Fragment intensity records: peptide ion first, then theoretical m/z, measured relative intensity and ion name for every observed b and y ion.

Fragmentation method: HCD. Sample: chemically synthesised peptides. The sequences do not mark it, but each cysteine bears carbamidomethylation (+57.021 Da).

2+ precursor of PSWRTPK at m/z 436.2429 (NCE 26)
-----
147.113		3 [y1+]
185.092		20 [b2+]
244.166		12 [y2+]
314.664		4 [b5++]
344.200		3 [y5++]
345.213		3 [y3+]
363.190		5 [b6++]
387.716		11 [y6++]
501.314		9 [y4+]
527.273		5 [b4+]
628.320		13 [b5+]
687.394		51 [y5+]
725.373		1 [b6+]
774.426		100 [y6+]
-----

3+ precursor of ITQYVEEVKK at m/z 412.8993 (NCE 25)
-----
147.113		12 [y1+]
187.642		2 [y3++]
215.139		22 [b2+]
275.208		11 [y2+]
316.684		3 [y5++]
343.198		6 [b3+]
366.219		7 [y6++]
374.276		10 [y3+]
447.750		18 [y7++]
503.319		15 [y4+]
506.261		9 [b4+]
511.779		20 [y8++]
545.793		2 [b9++]
562.303		100 [y9++]
605.329		1 [b5+]
632.361		40 [y5+]
731.430		26 [y6+]
894.493		51 [y7+]
-----

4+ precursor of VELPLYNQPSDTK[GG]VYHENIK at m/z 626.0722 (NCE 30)
-----
147.113		6 [y1+]
229.118		58 [b2+]
260.197		3 [y2+]
342.202		10 [b3+]
439.255		6 [b4+]
503.282		5 [y4+]
515.595		13 [y12+++]
552.339		13 [b5+]
572.809		1 [y8++]
623.333		8 [y9++]
640.341		11 [y5+]
680.846		7 [y10++]
710.016		2 [b17+++]
720.695		32 [y17+++]
724.362		14 [y11++]
758.390		10 [y18+++]
772.889		100 [y12++]
803.405		15 [y6+]
836.918		2 [y13++]
893.940		12 [y14++]
902.473		8 [y7+]
975.471		13 [y15++]
1032.013		4 [y16++]
1544.770		2 [y12+]
-----

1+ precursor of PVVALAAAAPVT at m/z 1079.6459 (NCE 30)
-----
197.128		32 [b2+]
296.197		57 [b3+]
316.187		14 [y3+]
367.234		86 [b4+]
387.224		5 [y4+]
480.318		54 [b5+]
551.355		80 [b6+]
600.335		1 [y7+]
622.392		100 [b7+]
693.429		81 [b8+]
764.466		18 [b9+]
861.519		1 [b10+]
-----

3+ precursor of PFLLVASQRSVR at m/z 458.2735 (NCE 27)
-----
175.119		3 [y1+]
245.128		18 [b2+]
358.213		7 [b3+]
402.228		5 [y7++]
451.762		18 [y8++]
471.297		2 [b4+]
508.304		39 [y9++]
564.846		100 [y10++]
638.380		70 [y11++]
-----

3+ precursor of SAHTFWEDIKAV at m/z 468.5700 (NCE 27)
-----
118.086		16 [y1+]
159.076		5 [b2+]
189.123		11 [y2+]
273.168		5 [y5++]
296.135		18 [b3+]
317.218		71 [y3+]
365.669		58 [b6++]
397.183		33 [b4+]
430.190		14 [b7++]
430.302		44 [y4+]
430.729		2 [y7++]
487.704		4 [b8++]
544.251		60 [b5+]
545.329		100 [y5+]
643.812		5 [b11++]
674.372		54 [y6+]
730.331		63 [b6+]
859.373		8 [b7+]
860.451		3 [y7+]
974.400		8 [b8+]
1087.484		5 [b9+]
-----

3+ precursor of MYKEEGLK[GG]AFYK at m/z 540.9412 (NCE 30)
-----
147.113		34 [y1+]
212.107		2 [b3++]
295.111		7 [b2+]
310.176		29 [y2+]
385.713		13 [y5++]
423.206		3 [b3+]
426.202		2 [b7++]
442.255		9 [y6++]
457.245		20 [y3+]
470.766		6 [y7++]
528.282		56 [y4+]
547.271		4 [b8++]
552.249		5 [b4+]
582.790		4 [b9++]
599.809		2 [y9++]
663.856		62 [y10++]
681.291		7 [b5+]
737.855		3 [b11++]
738.313		14 [b6+]
745.388		100 [y11++]
770.420		36 [y5+]
851.397		16 [b7+]
883.504		4 [y6+]
940.525		12 [y7+]
1069.568		8 [y8+]
1198.610		16 [y9+]
-----

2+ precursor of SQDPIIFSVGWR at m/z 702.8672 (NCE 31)
-----
175.119		7 [y1+]
216.098		38 [b2+]
331.125		32 [b3+]
361.198		3 [y2+]
418.220		12 [y3+]
428.178		5 [b4+]
517.288		6 [y4+]
537.808		10 [y9++]
541.262		6 [b5+]
604.320		26 [y5+]
654.346		5 [b6+]
751.389		69 [y6+]
801.414		2 [b7+]
864.473		58 [y7+]
977.557		14 [y8+]
1074.609		100 [y9+]
1189.636		45 [y10+]
-----

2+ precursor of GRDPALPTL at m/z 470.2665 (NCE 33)
-----
132.102		7 [y1+]
214.130		3 [b2+]
233.150		13 [y2+]
305.669		2 [b6++]
329.157		16 [b3+]
330.202		32 [y3+]
354.195		2 [b7++]
426.210		2 [b4+]
497.247		31 [b5+]
610.331		100 [b6+]
808.431		5 [b8+]
-----

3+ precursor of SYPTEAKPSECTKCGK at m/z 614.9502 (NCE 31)
-----
147.113		21 [y1+]
204.134		13 [y2+]
251.103		17 [b2+]
364.165		21 [y3+]
492.260		6 [y4+]
533.736		16 [y9++]
597.784		14 [y10++]
633.302		24 [y11++]
697.824		33 [y12++]
740.343		5 [b13++]
748.348		60 [y13++]
753.338		25 [y6+]
796.874		100 [y14++]
874.430		5 [b8+]
882.381		5 [y7+]
1066.466		71 [y9+]
1265.598		5 [y11+]
-----

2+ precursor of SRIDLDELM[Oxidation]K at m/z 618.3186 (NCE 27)
-----
147.113		50 [y1+]
294.148		50 [y2+]
472.251		25 [b4+]
536.275		50 [y4+]
585.336		50 [b5+]
700.362		75 [b6+]
829.405		75 [b7+]
942.489		100 [b8+]
1089.525		50 [b9+]
-----

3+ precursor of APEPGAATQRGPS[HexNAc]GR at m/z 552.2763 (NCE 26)
-----
169.097		11 [b2+]
298.140		16 [b3+]
566.789		2 [y9++]
630.818		6 [y11++]
679.345		100 [y12++]
743.866		23 [y13++]
792.392		2 [y14++]
-----

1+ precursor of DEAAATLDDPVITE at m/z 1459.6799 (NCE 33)
-----
148.060		3 [y1+]
245.077		37 [b2+]
249.108		14 [y2+]
316.114		100 [b3+]
362.192		15 [y3+]
387.151		78 [b4+]
458.188		40 [b5+]
461.261		2 [y4+]
558.313		31 [y5+]
559.236		32 [b6+]
672.320		7 [b7+]
673.340		1 [y6+]
787.347		4 [b8+]
902.374		3 [b9+]
999.427		2 [b10+]
1098.495		2 [b11+]
-----

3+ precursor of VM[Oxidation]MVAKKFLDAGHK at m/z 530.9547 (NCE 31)
-----
147.113		29 [y1+]
247.111		50 [b2+]
284.172		8 [y2+]
341.193		6 [y3+]
378.152		22 [b3+]
402.727		4 [b7++]
412.230		30 [y4+]
458.256		10 [y8++]
476.261		6 [b8++]
477.220		4 [b4+]
522.303		21 [y9++]
527.257		27 [y5+]
532.803		3 [b9++]
548.257		2 [b5+]
557.822		26 [y10++]
590.317		4 [b10++]
607.356		24 [y11++]
640.341		22 [y6+]
672.876		100 [y12++]
722.876		4 [b13++]
746.394		44 [y13++]
787.410		29 [y7+]
804.447		2 [b7+]
915.505		15 [y8+]
1043.600		3 [y9+]
1114.637		4 [y10+]
1213.705		1 [y11+]
-----